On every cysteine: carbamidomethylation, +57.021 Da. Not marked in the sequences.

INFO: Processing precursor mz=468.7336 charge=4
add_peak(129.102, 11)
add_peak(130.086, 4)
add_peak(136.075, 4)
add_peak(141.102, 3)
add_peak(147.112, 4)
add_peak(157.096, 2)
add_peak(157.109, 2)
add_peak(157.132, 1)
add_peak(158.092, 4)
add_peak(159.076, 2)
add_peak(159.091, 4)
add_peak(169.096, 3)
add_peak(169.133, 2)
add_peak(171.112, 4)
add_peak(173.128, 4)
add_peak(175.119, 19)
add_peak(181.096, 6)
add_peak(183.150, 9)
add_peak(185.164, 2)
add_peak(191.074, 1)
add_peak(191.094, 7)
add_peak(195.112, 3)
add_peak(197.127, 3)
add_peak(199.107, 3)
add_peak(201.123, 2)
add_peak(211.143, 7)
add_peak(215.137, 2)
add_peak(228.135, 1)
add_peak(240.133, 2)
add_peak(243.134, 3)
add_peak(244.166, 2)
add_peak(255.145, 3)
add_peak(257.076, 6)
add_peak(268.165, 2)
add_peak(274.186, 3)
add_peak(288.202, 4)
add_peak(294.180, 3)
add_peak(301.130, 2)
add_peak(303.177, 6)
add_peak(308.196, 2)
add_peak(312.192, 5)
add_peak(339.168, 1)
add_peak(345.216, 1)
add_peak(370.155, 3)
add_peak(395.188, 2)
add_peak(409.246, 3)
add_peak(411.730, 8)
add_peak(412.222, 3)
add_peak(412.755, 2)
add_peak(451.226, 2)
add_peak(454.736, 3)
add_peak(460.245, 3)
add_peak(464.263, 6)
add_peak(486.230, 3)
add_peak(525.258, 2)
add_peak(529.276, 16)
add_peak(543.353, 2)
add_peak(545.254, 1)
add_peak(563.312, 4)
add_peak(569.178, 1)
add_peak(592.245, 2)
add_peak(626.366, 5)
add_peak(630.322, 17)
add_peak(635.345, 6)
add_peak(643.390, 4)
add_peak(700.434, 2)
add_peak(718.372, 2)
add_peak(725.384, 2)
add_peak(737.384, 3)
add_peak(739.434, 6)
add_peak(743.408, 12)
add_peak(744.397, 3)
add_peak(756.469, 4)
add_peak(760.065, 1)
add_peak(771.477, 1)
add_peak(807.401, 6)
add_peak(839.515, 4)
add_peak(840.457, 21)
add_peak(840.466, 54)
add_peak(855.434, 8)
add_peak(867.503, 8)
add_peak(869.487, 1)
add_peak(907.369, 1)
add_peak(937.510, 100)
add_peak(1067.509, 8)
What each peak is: 175.119 y1, 274.186 y2, 718.372 y6, 855.434 y7, 1067.509 y9, 545.254 b5, 157.109 y1-H2O, 158.092 y1-NH3, 525.258 y9-H2O++, 199.107 b2-NH3
Match: SKEEAIFPDHDDTLVR
Est. probability: 90%
Alternatives: none close
Modified residues: none
Chemical formula: C81H126N22O29
Theoretical neutral mass: 1870.9061 Da
Explained intensity: 10%
Bonds covered: 6 of 15
Neutral mass: 1870.905 Da
Order not fixed by the main ion series: S1-A5, I6-F7, P8-D9, D11-L14

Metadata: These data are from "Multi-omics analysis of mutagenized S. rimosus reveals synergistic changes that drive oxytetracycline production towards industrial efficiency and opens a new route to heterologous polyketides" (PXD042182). Sample: Streptomyces rimosus subsp. rimosus. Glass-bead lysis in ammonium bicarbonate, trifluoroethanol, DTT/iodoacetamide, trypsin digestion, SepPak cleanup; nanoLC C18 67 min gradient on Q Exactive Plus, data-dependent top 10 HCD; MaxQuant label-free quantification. The protease here was trypsin. Processing: isotope clusters collapsed and converted to charge 1; other peaks left as measured.